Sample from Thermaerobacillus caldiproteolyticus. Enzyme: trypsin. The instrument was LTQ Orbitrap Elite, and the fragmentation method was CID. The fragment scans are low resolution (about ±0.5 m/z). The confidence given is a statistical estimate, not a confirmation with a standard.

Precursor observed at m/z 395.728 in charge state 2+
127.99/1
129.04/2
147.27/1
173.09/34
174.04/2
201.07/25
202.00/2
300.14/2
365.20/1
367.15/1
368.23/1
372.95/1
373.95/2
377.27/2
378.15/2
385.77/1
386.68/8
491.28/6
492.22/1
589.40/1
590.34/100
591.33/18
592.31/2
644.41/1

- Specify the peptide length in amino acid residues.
  7 residues.

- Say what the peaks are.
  {"y3 +MVK": 377.27, "y4 +N": 491.28, "y5 +V": 590.34, "b2 +TV": 201.07, "a2": 173.09, "parent-H2O++": 386.68, "y4 isotope": 492.22, "y5 isotope": 591.33}

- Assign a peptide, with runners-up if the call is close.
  {"TVVNMVK": "near certain, 98%"}

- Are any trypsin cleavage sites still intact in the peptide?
  Zero missed sites.

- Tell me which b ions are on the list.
  b2.